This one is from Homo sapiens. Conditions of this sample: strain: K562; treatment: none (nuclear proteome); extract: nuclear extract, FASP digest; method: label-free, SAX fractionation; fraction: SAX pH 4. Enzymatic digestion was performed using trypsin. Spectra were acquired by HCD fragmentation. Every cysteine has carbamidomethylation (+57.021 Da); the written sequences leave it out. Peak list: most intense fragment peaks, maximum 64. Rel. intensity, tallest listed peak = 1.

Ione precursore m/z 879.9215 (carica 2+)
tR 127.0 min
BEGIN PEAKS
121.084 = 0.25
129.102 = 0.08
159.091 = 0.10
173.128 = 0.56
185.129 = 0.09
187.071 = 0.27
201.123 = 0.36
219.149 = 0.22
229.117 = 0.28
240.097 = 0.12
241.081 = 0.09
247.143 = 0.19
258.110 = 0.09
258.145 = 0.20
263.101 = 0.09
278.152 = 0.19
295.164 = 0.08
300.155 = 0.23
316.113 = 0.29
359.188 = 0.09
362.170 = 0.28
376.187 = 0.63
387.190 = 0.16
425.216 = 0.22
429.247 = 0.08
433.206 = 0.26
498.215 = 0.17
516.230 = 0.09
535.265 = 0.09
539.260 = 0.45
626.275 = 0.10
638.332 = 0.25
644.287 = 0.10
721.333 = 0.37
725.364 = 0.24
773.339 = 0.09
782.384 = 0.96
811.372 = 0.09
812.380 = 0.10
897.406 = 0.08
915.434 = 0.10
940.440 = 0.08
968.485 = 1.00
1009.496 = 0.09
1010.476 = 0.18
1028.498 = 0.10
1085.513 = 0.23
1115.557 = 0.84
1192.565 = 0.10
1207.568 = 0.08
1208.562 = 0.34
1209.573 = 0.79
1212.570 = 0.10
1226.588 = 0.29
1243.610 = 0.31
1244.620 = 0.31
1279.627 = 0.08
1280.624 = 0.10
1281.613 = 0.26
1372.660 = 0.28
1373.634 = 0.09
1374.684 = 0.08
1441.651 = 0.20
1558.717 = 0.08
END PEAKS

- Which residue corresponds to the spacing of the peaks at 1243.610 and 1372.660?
  The difference is 129.050, which corresponds to glutamate (E), residue mass 129.043.

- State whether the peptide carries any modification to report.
  No.

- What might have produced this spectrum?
  SLGEEQFSVGSVNFMK
Conf.: very high, 99%

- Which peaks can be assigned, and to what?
  129.102 (y1-H2O), 173.128 (a2), 187.071 (int. GE), 201.123 (b2), 240.097 (int. EQ-H2O), 258.110 (int. EQ), 258.145 (b3), 278.152 (y2), 300.155 (int. LGE), 316.113 (int. GEE), 387.190 (b4), 425.216 (y3), 498.215 (b5-H2O), 516.230 (b5), 539.260 (y4), 626.275 (b6-H2O), 638.332 (y5), 644.287 (b6), 725.364 (y6), 773.339 (b7-H2O), 782.384 (y7), 968.485 (y9), 1115.557 (y10), 1226.588 (y11-NH3), 1243.610 (y11), 1244.620 (y11 iso1), 1372.660 (y12), 1558.717 (y14)

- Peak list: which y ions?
  y2, y3, y4, y5, y6, y7, y9, y10, y11, y12 and y14.

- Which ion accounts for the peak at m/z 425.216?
  Peak m/z 425.216 -> y3: the last 3 residues (FMK), charge 1+.